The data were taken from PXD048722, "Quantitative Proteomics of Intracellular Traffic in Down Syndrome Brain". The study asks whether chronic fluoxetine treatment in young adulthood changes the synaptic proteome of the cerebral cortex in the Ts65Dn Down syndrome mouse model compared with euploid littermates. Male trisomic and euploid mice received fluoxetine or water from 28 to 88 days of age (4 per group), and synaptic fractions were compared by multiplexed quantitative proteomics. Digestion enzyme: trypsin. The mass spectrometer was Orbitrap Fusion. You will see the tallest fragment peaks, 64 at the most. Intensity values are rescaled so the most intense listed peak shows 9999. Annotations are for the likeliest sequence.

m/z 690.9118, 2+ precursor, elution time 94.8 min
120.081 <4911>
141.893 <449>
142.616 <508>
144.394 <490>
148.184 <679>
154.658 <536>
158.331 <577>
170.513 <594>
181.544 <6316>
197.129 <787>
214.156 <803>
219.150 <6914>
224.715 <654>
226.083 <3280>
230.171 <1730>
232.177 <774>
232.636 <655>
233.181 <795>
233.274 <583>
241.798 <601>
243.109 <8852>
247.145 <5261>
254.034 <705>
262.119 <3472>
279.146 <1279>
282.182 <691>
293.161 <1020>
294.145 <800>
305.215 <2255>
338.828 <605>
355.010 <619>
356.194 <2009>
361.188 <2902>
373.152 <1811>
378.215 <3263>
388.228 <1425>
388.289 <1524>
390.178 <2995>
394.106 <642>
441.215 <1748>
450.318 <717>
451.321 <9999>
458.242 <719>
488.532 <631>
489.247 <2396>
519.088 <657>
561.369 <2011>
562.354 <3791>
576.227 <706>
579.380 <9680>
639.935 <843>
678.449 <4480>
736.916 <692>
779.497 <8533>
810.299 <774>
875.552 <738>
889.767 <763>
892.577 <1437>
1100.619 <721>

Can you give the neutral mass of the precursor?
In daltons, 1379.809, from (m/z − 1.00728) × 2.

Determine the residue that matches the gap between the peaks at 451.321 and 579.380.
The distance between the peaks is 128.059, which fits the residue mass of glutamine (Q), 128.059.

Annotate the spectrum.
- y1 +K(+304.21), 451.321
- y2 +Q, 579.380
- y3 +V, 678.449
- y4 +T, 779.497
- y5 +I, 892.577
- b2 +VF, 247.145
- b3 +N, 361.188
- b4 +Q, 489.247
- y2-H2O, 561.369
- y2-NH3, 562.354
- y5-NH3, 875.552
- a2, 219.150
- internal NQ, 243.109
- internal FN, 262.119
- internal NQI, 356.194
- internal FNQ, 390.178
- immonium F, 120.081
- tag ion, 305.215

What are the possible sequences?
  VFNQITVQK(+304.21), 0.99

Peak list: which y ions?
y1, y2, y3, y4 and y5.

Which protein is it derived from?
Epidermal growth factor receptor kinase substrate 8 (Eps8, Q08509), residues 772 to 780.